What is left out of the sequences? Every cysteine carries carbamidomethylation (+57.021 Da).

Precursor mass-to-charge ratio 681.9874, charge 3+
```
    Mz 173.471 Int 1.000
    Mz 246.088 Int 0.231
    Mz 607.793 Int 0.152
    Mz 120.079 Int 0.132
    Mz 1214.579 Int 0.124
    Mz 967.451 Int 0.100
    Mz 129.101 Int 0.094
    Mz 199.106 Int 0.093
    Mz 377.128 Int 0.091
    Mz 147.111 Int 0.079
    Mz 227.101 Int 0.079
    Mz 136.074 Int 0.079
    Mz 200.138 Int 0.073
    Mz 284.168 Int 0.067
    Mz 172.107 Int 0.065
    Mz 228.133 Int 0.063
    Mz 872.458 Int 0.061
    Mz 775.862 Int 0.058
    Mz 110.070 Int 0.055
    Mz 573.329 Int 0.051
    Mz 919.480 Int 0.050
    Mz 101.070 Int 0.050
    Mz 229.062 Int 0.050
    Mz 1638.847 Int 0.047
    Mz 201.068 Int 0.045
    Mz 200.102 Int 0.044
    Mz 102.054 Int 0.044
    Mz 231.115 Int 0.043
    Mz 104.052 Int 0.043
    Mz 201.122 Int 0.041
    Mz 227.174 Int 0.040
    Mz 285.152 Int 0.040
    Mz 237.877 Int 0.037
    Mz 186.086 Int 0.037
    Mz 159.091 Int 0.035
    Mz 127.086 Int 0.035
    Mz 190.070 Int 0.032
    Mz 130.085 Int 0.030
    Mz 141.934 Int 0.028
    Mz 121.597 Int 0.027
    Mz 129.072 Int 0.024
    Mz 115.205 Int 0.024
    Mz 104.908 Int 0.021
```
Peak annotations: 147.111 = y1 +K, 284.168 = y2 +H, 1214.579 = y10, 607.793 = y10(2+), 246.088 = b2 +MN, 377.128 = b3 +M, 129.101 = y1-H2O, 130.085 = y1-NH3, 775.862 = y13-H2O(2+), 229.062 = b2-NH3, 101.070 = immonium Q, 102.054 = immonium E, 104.052 = immonium M, 110.070 = immonium H, 120.079 = immonium F, 159.091 = immonium W
Assignment: MNMVQPEPGDWNTFLHK
Assignment confidence: 90%
Mass error: +3.0 ppm; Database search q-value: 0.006; Measured neutral mass: 2042.940 Da; Order taken from the database: M1-N2, V4-E7, P8-L15

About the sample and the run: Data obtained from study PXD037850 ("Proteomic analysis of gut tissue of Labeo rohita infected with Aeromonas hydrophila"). In terms of species, the sample is from Labeo rohita. The proteins were cleaved with trypsin. Measured on Orbitrap Fusion (HCD).